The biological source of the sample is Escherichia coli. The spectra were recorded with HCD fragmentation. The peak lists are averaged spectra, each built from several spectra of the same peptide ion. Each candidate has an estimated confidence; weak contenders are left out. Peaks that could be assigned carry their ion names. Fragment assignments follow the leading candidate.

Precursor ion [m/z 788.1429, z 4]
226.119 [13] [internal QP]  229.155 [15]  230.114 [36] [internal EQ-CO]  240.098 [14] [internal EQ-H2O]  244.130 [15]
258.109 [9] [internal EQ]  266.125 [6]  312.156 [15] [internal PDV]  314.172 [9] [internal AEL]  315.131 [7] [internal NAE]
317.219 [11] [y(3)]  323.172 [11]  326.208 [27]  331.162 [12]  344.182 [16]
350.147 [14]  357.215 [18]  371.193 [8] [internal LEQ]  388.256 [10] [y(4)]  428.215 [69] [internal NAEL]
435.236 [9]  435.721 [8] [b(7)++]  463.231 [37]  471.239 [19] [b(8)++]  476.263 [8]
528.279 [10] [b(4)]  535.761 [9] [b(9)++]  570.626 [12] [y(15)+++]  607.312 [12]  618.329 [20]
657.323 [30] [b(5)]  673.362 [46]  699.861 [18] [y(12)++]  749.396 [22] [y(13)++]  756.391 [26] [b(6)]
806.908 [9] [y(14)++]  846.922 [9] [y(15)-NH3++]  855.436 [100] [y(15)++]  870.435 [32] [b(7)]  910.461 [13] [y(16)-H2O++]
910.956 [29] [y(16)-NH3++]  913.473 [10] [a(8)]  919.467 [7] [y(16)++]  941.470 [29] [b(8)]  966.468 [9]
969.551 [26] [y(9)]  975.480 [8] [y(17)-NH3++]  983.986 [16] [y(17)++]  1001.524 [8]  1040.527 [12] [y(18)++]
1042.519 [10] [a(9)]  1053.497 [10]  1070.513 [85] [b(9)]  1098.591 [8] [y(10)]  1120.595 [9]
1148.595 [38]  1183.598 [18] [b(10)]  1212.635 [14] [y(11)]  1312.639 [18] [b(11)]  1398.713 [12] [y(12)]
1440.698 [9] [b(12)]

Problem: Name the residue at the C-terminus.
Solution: K, lysine.

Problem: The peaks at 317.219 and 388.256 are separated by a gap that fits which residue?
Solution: Between the peaks lies a gap of 71.037, matching alanine (A), for which the residue mass is 71.037.

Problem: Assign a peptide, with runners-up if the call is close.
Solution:
  ERLEEVNAELEQPDVWNEPERAQALGK 0.99

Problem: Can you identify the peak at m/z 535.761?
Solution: m/z 535.761 is labelled b(9)++, which refers to the first 9 residues (ERLEEVNAE), charge 2+.

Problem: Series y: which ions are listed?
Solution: y3, y4, y9, y10, y11, y12, y13, y14, y15, y16, y17 and y18.

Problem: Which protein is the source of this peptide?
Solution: Peptide chain release factor RF2 (prfB, P07012), residues 32 to 58.

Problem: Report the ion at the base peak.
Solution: The ion y(15)++ accounts for m/z 855.436: the last 15 residues (PDVWNEPERAQALGK), charge 2+.